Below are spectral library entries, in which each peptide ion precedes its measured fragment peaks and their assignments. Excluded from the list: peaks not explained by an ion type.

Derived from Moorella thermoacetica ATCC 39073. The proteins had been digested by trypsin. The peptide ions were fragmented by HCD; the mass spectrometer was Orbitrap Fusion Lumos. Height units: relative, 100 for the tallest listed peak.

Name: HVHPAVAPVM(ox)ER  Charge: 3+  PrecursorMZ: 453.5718
175.119:42.1 y1+, 236.127:22.1 b4++, 237.135:14.5 b2+, 271.646:66.7 b5++, 292.165:10.1 y5-CH4SO++
312.174:39.5 b6-H2O++, 321.181:13.5 b6++, 324.163:25.3 y5++, 356.184:100.0 b3-H2O+, 374.194:62.5 b3+
387.201:14.6 y3-CH4SO+, 405.226:11.7 b8++, 451.196:11.1 y3+, 486.269:16.0 y4-CH4SO+, 542.285:29.9 b5+
550.266:15.2 y4+, 583.321:90.9 y5-CH4SO+, 641.355:9.4 b6+, 647.318:47.0 y5+, 654.358:35.1 y6-CH4SO+
718.358:15.8 y6+, 753.427:27.6 y7-CH4SO+, 817.425:9.4 y7+
Posterior probability: 99%

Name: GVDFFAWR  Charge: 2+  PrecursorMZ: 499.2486
120.081:30.6 F immonium, 129.103:77.0 a2+, 157.097:19.3 b2+, 158.093:4.5 y1-NH3+, 159.092:5.3 W immonium
175.119:27.6 y1+, 235.107:13.6 DF-CO internal, 263.104:4.4 DF internal, 272.124:20.3 b3+, 344.173:7.6 y2-NH3+
361.197:7.4 y2+, 432.236:27.1 y3+, 579.305:54.6 y4+, 726.373:46.4 y5+, 841.400:100.0 y6+
Posterior probability: 99%